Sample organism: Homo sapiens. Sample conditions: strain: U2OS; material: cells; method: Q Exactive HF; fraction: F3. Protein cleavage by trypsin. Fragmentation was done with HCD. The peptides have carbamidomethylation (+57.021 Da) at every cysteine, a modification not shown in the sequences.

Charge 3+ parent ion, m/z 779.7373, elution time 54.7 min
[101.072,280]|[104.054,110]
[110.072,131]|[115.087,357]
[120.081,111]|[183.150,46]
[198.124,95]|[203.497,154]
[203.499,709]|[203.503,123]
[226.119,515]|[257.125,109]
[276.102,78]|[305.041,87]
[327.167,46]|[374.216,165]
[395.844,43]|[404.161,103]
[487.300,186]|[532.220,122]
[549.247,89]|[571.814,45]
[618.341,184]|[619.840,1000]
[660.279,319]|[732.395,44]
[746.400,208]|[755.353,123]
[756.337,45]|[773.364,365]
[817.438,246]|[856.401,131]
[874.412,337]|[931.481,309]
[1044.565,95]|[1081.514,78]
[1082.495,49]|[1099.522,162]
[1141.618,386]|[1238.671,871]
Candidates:
  SGMQQQITPQPPLNAQMLAQR - confident
PTMs: none
Precursor mass error: +7.3 ppm
Matched intensity: 78%
Protein match: Nuclear receptor coactivator 1 (NCOA1, Q15788)
Protein positions: 1092-1112
Species: Homo sapiens
Order taken from the database: S1-M3, P9-Q10, A19-R21
Peak assignments:
619.840 → y11++
1238.671 → y11+
226.119 → int. PQ
1141.618 → y10+
773.364 → b7+
874.412 → b8+
660.279 → b6+
931.481 → y8+
101.072 → Imm-Q
817.438 → y7+
746.400 → y6+
487.300 → y4+
618.341 → y5+
374.216 → y3+
1099.522 → b10+
856.401 → b8-H2O+
755.353 → b7-H2O+
532.220 → b5+
104.054 → Imm-M
257.125 → int. QQ
404.161 → b4+
198.124 → int. PQ-CO
1044.565 → y9+
276.102 → b3+
1081.514 → b10-H2O+
1082.495 → b10-NH3+
327.167 → int. TPQ
756.337 → b7-NH3+
732.395 → y13++